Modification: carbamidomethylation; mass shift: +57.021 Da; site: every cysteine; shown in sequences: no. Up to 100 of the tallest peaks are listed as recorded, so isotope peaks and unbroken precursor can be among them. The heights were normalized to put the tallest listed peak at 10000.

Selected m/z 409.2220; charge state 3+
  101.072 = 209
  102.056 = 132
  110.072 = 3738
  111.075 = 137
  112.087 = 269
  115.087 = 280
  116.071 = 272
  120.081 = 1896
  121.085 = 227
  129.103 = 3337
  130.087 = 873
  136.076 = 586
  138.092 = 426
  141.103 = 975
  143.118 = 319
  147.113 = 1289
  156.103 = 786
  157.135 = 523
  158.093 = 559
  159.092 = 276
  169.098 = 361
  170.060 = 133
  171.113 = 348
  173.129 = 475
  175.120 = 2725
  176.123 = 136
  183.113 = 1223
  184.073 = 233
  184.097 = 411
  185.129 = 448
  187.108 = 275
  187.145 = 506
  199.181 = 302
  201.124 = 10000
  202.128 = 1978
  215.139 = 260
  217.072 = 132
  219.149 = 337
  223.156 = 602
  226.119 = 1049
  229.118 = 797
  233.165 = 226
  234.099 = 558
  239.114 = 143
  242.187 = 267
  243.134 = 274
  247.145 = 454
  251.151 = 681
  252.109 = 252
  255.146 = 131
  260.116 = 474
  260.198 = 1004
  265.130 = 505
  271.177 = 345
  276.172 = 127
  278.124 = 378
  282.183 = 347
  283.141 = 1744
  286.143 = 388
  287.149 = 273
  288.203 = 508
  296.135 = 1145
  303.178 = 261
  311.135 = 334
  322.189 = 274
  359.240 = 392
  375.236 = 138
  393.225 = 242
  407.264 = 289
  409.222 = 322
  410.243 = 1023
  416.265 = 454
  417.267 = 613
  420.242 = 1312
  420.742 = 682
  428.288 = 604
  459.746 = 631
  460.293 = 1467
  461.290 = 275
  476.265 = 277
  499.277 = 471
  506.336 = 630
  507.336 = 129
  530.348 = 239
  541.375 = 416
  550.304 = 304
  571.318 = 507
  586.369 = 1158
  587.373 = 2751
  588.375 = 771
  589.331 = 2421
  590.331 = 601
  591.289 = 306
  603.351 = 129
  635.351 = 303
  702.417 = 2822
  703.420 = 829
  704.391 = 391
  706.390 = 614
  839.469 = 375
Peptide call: DLGTHLETALR - 99%
PTMs: none; Elemental formula: C52H88N16O18; Monoisotopic mass: 1224.6463 Da; Matched intensity: 51%; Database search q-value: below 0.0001; From protein: 3' exoribonuclease (NCU08026, Q7SAL5); Taxon: Neurospora crassa; Precursor neutral mass: 1224.644 Da
Fragment ions:
immonium E 102.056
immonium H 110.072
immonium H isotope 111.075
immonium R-NH3 112.087
int. LG-CO 143.118
int. AL-CO 157.135
y1-NH3 158.093
int. LG 171.113
y1 175.120
y1 isotope 176.123
int. AL 185.129
a2 201.124
a2 isotope 202.128
int. LE-CO 215.139
int. HL-CO 223.156
b2 229.118
int. TH 239.114
int. LE 243.134
int. HL 251.151
y2-NH3 271.177
int. GTH-H2O 278.124
b3 286.143
y2 288.203
int. GTH 296.135
y3 359.240
precursor+++ 409.222
y7++ 420.242
y7++ isotope 420.742
y4 460.293
y9++ 499.277
y5-H2O 571.318
y5 589.331
y5 isotope 590.331
y6 702.417
y6 isotope 703.420
y7 839.469

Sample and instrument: The origin of the sample is Neurospora crassa. Sample details: strain: FGSC 2489; genotype: wild type; medium: Vogel's salts, pre-grown on 2% sucrose; treatment: D-xylose; dose: 2 mM; time: 2 minute. The peptides come from proteins digested with trypsin. Measured on Q Exactive.